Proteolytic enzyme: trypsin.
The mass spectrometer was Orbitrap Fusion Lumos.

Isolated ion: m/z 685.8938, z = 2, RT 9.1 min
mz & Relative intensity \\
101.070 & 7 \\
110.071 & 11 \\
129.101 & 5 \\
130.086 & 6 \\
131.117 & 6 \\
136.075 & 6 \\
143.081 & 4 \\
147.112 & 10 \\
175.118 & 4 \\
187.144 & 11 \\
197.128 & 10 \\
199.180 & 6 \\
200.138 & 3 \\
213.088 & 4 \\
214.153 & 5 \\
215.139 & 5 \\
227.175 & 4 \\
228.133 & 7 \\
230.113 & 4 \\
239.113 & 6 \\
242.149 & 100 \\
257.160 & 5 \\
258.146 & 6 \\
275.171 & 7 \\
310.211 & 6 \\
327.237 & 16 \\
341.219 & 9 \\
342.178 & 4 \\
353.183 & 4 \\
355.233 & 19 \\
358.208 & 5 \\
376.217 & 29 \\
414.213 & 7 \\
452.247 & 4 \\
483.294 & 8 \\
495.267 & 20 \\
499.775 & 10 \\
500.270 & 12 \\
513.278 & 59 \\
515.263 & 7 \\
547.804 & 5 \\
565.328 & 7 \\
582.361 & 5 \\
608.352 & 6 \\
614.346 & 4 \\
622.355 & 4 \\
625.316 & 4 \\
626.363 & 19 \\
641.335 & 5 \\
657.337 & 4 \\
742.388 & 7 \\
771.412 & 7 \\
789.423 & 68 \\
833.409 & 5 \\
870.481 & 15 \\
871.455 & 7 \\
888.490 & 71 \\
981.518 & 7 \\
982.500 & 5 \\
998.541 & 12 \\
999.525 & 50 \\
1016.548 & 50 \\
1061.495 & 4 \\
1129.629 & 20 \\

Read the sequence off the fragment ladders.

From precursor m/z 685.8938 and charge 2+, the neutral mass comes to 1369.773 Da.

y ions read from the C-terminal end; the starting point is water plus a proton (19.018):
y1 147.112: +128.094 = K
y2 275.171: +128.059 = Q
y3 376.217: +101.046 = T
y4 513.278: +137.061 = H
y5 626.363: +113.085 = L/I
y6 789.423: +163.060 = Y
y7 888.490: +99.067 = V
y8 1016.548: +128.058 = Q
y9 1129.629: +113.081 = L/I
Difference between MH+ and the last y ion: 241.15 = a mass that would fit L/I + Q

b ladder from the N-terminus, baseline proton = 1.007:
b ion 242.149: +241.142 = a mass that would fit L/I + Q
b ion 355.233: +113.084 = L/I
b ion 483.294: +128.061 = Q
b ion 582.361: +99.067 = V

These steps get as far as {241.142}LQVYLHTQK, leaving the gaps open. L stands for leucine or isoleucine, which have the same mass.

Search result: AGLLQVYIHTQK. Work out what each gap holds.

241.142 = AGL (calculated 241.143)
Calculated mass 1369.772 Da; observed 1369.773 Da.

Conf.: high, 99%
Assigned peaks: 101.070 a2, 110.071 imm. H, 129.101 y1-H2O, 130.086 y1-NH3, 136.075 imm. Y, 147.112 y1, 199.180 int(LL-CO), 200.138 int(QV-CO), 214.153 a3, 227.175 int(LL), 228.133 int(QV), 230.113 int(TQ), 239.113 int(HT), 242.149 b3, 257.160 y2-H2O, 258.146 y2-NH3, 275.171 y2, 327.237 a4, 341.219 int(LQV), 355.233 b4, 358.208 y3-H2O, 376.217 y3, 414.213 int(YIH), 483.294 b5, 495.267 y4-H2O, 499.775 y8-H2O 2+, 500.270 y8-NH3 2+, 513.278 y4, 515.263 int(YIHT), 582.361 b6, 608.352 y5-H2O, 626.363 y5, 771.412 y6-H2O, 789.423 y6, 870.481 y7-H2O, 871.455 y7-NH3, 888.490 y7, 998.541 y8-H2O, 999.525 y8-NH3, 1016.548 y8, 1129.629 y9